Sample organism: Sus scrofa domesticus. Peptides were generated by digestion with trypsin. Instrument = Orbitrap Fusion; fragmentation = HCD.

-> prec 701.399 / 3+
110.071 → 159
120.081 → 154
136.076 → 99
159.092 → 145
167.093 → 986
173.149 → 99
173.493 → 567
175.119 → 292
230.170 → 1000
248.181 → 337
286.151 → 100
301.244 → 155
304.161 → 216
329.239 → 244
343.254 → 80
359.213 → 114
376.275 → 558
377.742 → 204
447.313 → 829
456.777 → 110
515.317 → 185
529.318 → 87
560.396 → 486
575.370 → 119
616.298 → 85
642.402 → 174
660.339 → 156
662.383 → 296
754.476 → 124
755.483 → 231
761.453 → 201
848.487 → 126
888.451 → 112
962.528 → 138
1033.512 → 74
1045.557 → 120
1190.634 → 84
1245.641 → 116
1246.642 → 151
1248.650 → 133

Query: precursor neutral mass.
Taking the proton mass 1.00728 off the m/z and then multiplying by 3 gives 2101.175 Da.

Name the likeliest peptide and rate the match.
[TMT6plex]-VWFVSNIDGTH[Carbamidomethyl]IAK[TMT6plex], probability 90%

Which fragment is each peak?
{"110.071": "imm H", "120.081": "imm F", "159.092": "imm W", "230.170": "intact tag", "301.244": "a(1)", "329.239": "b(1)", "376.275": "y(1)", "377.742": "y(4)^2", "447.313": "y(2)", "456.777": "y(6)^2", "515.317": "b(2)", "560.396": "y(3)", "662.383": "b(3)", "754.476": "y(4)", "761.453": "b(4)", "848.487": "b(5)", "962.528": "b(6)", "1190.634": "b(8)"}

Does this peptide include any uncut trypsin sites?
No site was missed.

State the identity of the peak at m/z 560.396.
m/z 560.396 is y(3): the last 3 residues (IAK), charge 1+.